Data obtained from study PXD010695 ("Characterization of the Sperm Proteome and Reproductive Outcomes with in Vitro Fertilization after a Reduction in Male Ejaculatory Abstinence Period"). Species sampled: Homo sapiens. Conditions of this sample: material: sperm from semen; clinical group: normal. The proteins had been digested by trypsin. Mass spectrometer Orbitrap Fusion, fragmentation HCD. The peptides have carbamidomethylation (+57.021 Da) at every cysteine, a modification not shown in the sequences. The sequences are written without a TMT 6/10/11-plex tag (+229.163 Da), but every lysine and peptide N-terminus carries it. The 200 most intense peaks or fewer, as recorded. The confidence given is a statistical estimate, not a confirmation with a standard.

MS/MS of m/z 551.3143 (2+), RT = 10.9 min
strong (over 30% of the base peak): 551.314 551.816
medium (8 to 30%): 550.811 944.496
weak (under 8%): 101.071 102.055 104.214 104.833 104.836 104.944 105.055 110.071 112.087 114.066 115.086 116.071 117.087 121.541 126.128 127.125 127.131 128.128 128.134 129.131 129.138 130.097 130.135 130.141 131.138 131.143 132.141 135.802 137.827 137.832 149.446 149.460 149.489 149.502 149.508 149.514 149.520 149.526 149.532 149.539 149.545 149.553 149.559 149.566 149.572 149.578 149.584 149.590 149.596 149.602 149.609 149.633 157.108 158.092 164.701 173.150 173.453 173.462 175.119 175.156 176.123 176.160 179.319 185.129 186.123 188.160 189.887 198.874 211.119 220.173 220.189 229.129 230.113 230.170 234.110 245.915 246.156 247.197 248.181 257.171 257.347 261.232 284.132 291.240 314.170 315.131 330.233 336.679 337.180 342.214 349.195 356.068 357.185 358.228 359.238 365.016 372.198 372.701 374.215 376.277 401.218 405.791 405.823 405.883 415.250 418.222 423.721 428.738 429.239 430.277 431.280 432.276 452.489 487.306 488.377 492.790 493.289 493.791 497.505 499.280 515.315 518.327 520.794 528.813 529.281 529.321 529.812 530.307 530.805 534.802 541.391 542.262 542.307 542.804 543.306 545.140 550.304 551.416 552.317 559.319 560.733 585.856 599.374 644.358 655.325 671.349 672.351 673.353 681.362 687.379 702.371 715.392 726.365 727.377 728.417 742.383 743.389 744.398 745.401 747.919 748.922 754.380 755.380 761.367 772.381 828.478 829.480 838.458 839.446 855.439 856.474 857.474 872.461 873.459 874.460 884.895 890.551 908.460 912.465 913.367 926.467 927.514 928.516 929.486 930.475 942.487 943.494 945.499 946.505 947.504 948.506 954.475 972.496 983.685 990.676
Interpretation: QGQEALAR
Confidence: confident, 99%
Theoretical neutral mass: 1100.6141 Da
Fragment assignments: 175.12 is y1+, 246.16 is y2+, 359.24 is y3+, 430.28 is y4+, 559.32 is y5+, 687.38 is y6+, 358.23 is b1+, 415.25 is b2+, 672.35 is b4+, 743.39 is b5+, 856.47 is b6+, 927.51 is b7+, 157.11 is y1-H2O+, 158.09 is y1-NH3+, 229.13 is y2-NH3+, 342.21 is y3-NH3+, 727.38 is y7-NH3+, 655.33 is b4-NH3+, 726.37 is b5-NH3+, 838.46 is b6-H2O+, 839.45 is b6-NH3+, 330.23 is a1+, 515.32 is a3+, 644.36 is a4+, 715.39 is a5+, 828.48 is a6+, 542.31 is p-H2O++, 542.80 is p-NH3++, 551.31 is p++, 314.17 is EAL internal, 315.13 is GQE internal, 101.07 is immonium Q, 102.06 is immonium E, 112.09 is immonium R-NH3, 230.17 is tag ion, 126.13 is tag reporter, 127.13 is tag reporter, 127.13 is tag reporter, 128.13 is tag reporter, 128.13 is tag reporter, 129.13 is tag reporter, 129.14 is tag reporter, 130.14 is tag reporter, 130.14 is tag reporter, 131.14 is tag reporter, 131.14 is tag reporter, 132.14 is tag reporter M+1, 176.12 is y1+ M+1, 431.28 is y4+ M+1, 543.31 is p-NH3++ M+1, 551.82 is p++ M+1, 552.32 is p++ M+2, 673.35 is b4+ M+1, 829.48 is a6+ M+1, 857.47 is b6+ M+1, 928.52 is b7+ M+1